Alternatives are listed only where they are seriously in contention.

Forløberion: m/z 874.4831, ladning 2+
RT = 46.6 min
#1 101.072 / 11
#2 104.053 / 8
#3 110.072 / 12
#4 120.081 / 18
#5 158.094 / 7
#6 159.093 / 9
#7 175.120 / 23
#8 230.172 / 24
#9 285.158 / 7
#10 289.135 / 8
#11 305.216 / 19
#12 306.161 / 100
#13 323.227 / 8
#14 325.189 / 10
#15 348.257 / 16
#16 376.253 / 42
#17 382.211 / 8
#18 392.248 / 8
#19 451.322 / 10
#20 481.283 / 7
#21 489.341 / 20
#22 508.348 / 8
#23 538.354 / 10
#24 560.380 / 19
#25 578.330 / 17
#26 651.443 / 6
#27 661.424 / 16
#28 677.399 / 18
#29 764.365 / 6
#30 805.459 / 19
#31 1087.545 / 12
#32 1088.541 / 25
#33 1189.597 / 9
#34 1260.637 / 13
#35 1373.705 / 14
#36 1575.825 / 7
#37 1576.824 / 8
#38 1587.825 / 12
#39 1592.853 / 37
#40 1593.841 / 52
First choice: [TMTpro]-AIATPVQGVWDMR
Posterior probability: 99%
Lower-ranked matches: n/a
Modified residues: a TMTpro tag on the N-terminus
Calculated monoisotopic mass: 1746.9412 Da
Mass error: +6.0 ppm
Cleavages seen: 6 of 12
Peak labels: 175.120 y1+ +R, 306.161 y2+ +M, 1087.545 y9+, 376.253 b1+ +[TMTpro]-A, 489.341 b2+ +I, 560.380 b3+ +A, 661.424 b4+ +T, 158.094 y1-NH3+, 289.135 y2-NH3+, 348.257 a1+, 285.158 int(VQG), 325.189 int(PVQ), 382.211 int(PVQG), 481.283 int(PVQGV), 101.072 imm(Q), 104.053 imm(M), 159.093 imm(W), 305.216 tag ion

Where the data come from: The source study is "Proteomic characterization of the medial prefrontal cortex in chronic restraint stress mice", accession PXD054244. This one is from Mus musculus. The sample: material: medial prefrontal cortex. Enzyme: trypsin. Instrument of acquisition: Orbitrap Fusion Lumos.